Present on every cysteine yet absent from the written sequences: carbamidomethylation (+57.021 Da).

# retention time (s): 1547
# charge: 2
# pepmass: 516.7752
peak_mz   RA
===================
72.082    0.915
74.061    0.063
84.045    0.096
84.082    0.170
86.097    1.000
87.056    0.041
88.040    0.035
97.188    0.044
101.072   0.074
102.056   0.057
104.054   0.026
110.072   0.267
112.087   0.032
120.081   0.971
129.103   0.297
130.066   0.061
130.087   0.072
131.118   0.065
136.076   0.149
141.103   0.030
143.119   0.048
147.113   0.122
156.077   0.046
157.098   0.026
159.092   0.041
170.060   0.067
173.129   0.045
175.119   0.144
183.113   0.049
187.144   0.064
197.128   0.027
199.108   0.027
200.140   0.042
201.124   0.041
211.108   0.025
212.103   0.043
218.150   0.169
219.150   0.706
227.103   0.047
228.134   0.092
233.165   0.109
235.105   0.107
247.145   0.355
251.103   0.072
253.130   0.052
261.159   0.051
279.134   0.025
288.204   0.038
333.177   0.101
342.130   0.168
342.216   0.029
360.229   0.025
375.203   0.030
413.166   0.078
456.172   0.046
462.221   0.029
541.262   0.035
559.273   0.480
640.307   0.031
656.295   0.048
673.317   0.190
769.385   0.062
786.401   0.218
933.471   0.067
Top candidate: VFLNPEDAK - 0.99
Modifications: none | Chemical formula: C47H73N11O15 | Cleavages seen: 8 of 8 | Source protein: Microsomal glutathione S-transferase 1 (MAPEG2, V9Q2P9) | Order not fixed by the main ion series: none
Assignments: 72.082: immonium V | 84.045: immonium E-H2O | 84.082: immonium K-NH3 | 86.097: immonium L/I | 87.056: immonium N | 88.040: immonium D | 102.056: immonium E | 120.081: immonium F | 129.103: y1-H2O | 130.087: y1-NH3 | 147.113: y1 | 199.108: internal PE-CO | 200.140: y2-H2O | 201.124: y2-NH3 | 212.103: internal NP | 218.150: y2 | 219.150: a2 | 227.103: internal PE | 228.134: internal LN | 233.165: internal FL-CO | 247.145: b2 | 261.159: internal FL | 333.177: y3 | 342.130: internal PED | 342.216: b3-H2O | 360.229: b3 | 375.203: internal FLN | 413.166: internal PEDA | 456.172: internal NPED | 462.221: y4 | 541.262: y5-H2O | 559.273: y5 | 656.295: y6-NH3 | 673.317: y6 | 786.401: y7 | 933.471: y8

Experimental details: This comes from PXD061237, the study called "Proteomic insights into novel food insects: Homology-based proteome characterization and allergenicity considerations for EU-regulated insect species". Experimental condition: material: dried whole insect powder. Digestion: trypsin. Acquisition instrument: Q Exactive HF.